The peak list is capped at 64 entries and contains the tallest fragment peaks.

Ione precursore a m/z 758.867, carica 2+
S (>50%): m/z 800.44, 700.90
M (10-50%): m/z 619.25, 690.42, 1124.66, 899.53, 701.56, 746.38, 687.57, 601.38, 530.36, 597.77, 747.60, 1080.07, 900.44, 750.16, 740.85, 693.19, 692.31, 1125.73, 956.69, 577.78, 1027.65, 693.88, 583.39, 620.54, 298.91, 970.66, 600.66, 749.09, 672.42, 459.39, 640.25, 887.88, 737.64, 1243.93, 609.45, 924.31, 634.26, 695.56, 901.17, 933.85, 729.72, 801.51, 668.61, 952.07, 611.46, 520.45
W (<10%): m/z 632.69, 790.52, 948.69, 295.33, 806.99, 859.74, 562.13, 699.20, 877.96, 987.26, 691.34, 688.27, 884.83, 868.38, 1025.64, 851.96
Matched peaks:
* 459.39 = y5
* 530.36 = y6
* 583.39 = y7-H2O
* 601.38 = y7
* 619.25 = b8-H3PO4
* 672.42 = y8
* 690.42 = b9-H3PO4
* 691.34 = b9-H3PO4 iso1
* 750.16 = parent-H2O^2
* 800.44 = y10
* 801.51 = y10 iso1
* 899.53 = y11
* 900.44 = y11 iso1
* 970.66 = y12
* 1027.65 = y13
* 1124.66 = y14
* 1125.73 = y14 iso1
Proposed peptides:
1. GPAS[+79.9663]PGAVAGAAAAAAAR, probability 0.99
Matched intensity: 39% | Order taken from the database: G1-S4, A9-G10, A14-R18

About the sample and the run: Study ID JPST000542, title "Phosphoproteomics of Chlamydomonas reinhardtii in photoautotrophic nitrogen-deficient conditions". Sample details: organism: Chlamydomonas reinhardtii; material: cells; genotype: wild type; medium: photoautotrophic, nitrogen-deficient, air with 5% CO2. Proteins were cut into peptides with trypsin. For these measurements the instrument was LTQ Orbitrap. The fragment scans are low resolution (about ±0.5 m/z).